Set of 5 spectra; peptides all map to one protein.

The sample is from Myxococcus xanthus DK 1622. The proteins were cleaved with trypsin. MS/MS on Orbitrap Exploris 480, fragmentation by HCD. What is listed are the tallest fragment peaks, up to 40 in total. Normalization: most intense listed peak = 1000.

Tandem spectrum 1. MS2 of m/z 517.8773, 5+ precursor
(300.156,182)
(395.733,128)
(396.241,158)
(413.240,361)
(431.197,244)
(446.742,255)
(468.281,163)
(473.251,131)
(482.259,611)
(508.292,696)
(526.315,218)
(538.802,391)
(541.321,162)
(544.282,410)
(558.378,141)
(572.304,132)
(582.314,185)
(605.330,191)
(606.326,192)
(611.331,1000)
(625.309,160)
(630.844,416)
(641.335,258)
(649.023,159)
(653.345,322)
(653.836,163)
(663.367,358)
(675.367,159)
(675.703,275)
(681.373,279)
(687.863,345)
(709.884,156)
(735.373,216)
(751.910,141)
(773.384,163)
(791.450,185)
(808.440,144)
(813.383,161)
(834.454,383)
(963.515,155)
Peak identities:
526.315 → y4
663.367 → y5 +H
446.742 → y7++ +TQ
963.515 → y8 +A
482.259 → y8++
538.802 → y9++ +I
582.314 → y10++ +S
630.844 → y11++ +P
687.863 → y12++ +N
751.910 → y13++ +K
808.440 → y14++ +L
611.331 → y16+++ +SE
649.023 → y17+++ +L
681.373 → y18+++ +P
413.240 → b4
544.282 → b5 +M
641.335 → b6 +P
508.292 → y4-H2O
473.251 → y8-H2O++
300.156 → ALD internal
431.197 → ALDM internal
Best match: LALDMPLSELKNPSIATQHTLHR
Chance of being right: 90%
Other contenders: none close

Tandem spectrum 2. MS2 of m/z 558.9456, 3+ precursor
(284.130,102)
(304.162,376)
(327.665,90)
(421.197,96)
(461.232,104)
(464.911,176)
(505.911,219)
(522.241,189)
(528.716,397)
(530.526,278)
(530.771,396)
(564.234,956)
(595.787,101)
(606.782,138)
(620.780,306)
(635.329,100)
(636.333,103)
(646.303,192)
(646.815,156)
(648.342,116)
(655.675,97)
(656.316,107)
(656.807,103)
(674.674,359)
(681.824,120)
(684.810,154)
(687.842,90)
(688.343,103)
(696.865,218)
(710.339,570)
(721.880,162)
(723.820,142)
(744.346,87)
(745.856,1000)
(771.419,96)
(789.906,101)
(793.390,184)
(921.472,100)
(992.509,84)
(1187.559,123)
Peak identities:
304.162 → y2 +ER
771.419 → y6
595.787 → y10++
646.303 → y11++ +T
681.824 → y12++ +A
710.339 → y13++ +G
745.856 → y14++ +A
530.771 → b11++
793.390 → y15-H2O++
522.241 → b11-NH3++
Best match: ALAGATAC(cam)STRPVDER
Chance of being right: 99%
Other contenders: none close

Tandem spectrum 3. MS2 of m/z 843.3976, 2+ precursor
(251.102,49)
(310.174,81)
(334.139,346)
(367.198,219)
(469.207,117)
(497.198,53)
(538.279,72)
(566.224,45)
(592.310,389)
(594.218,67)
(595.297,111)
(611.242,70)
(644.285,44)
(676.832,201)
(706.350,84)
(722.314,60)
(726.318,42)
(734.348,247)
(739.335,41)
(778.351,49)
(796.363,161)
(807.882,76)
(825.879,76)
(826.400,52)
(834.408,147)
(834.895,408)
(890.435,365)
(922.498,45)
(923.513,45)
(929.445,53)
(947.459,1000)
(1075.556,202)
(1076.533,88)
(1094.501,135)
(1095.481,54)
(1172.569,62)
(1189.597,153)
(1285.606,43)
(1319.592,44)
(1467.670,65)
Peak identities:
310.174 → y2 +YK
367.198 → y3 +G
592.310 → y5 +PQ
706.350 → y6 +N
890.435 → y8 +PS
947.459 → y9 +G
1075.556 → y10 +K
538.279 → y10++
1189.597 → y11 +N
595.297 → y11++
676.832 → y12++ +Y
1467.670 → y13 +D
734.348 → y13++
807.882 → y14++ +F
334.139 → b3 +AFD
497.198 → b4 +Y
611.242 → b5 +N
739.335 → b6 +K
796.363 → b7 +G
1094.501 → b10 +PSN
1319.592 → b12 +PQ
929.445 → y9-H2O
1172.569 → y11-NH3
594.218 → b5-NH3
722.314 → b6-NH3
778.351 → b7-H2O
469.207 → a4
834.895 → prec-NH3++
Best match: AFDYNKGPSNPQGYK
Chance of being right: 99%
Other contenders: none close

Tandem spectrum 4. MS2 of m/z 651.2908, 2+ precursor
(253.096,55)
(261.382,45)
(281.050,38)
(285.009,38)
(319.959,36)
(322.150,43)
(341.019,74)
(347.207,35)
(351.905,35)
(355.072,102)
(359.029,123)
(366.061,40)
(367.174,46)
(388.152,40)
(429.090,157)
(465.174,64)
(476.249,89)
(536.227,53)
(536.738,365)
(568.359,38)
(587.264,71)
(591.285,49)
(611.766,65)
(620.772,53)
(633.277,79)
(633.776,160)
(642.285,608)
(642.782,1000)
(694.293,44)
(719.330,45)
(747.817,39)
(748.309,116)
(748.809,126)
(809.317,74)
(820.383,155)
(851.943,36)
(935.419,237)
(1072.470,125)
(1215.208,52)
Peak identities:
347.207 → y3 +ATR
476.249 → y4 +E
719.330 → y6 +QD
820.383 → y7 +T
935.419 → y8 +D
1072.470 → y9 +H
536.738 → y9++
587.264 → y10++ +T
367.174 → b3 +QTH
465.174 → b4-NH3
809.317 → b7-NH3
642.285 → prec-H2O++
642.782 → prec-NH3++
253.096 → HD internal
Best match: QTHDTQDEATR
Chance of being right: 99%
Other contenders: none close

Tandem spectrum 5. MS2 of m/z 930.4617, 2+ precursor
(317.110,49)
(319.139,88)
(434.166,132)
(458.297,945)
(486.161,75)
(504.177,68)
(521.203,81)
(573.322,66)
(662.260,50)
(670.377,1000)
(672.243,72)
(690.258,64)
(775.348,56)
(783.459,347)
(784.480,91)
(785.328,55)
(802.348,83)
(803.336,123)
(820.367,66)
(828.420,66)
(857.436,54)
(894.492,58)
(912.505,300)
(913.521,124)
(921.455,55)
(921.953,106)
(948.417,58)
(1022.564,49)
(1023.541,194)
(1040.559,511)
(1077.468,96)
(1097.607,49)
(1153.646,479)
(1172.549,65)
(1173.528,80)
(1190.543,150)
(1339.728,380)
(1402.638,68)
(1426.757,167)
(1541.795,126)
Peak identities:
458.297 → y4
573.322 → y5 +D
670.377 → y6 +P
783.459 → y7 +L
912.505 → y8 +E
1040.559 → y9 +Q
1153.646 → y10 +L
1339.728 → y11 +W
1426.757 → y12 +S
1541.795 → y13 +N(deam)
828.420 → y14++ +N
319.139 → b3 +FGN
434.166 → b4 +N(deam)
521.203 → b5 +S
820.367 → b7 +WL
948.417 → b8 +Q
1077.468 → b9 +E
1190.543 → b10 +L
1402.638 → b12 +PD
894.492 → y8-H2O
1022.564 → y9-H2O
1023.541 → y9-NH3
504.177 → b5-NH3
690.258 → b6-NH3
802.348 → b7-H2O
803.336 → b7-NH3
1172.549 → b10-H2O
1173.528 → b10-NH3
921.455 → prec-H2O++
921.953 → prec-NH3++
317.110 → NN(deam)S internal
Best match: FGNN(deam)SWLQELPDPITK
Chance of being right: 90%
Other contenders: FGN(deam)NSWLQELPDPITK (5%)
Same sequence; the site is what is uncertain.

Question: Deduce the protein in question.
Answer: Molybdopterin oxidoreductase, iron-sulfur binding subunit (MXAN_6079, Q1CZF9).

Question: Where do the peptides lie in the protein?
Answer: ALAGATACSTRPVDER (101-116), QTHDTQDEATR (259-269), FGNNSWLQELPDPITK (641-656), LALDMPLSELKNPSIATQHTLHR (768-790), AFDYNKGPSNPQGYK (805-819).

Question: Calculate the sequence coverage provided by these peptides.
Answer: That is 81 of 1064 residues, so 8%.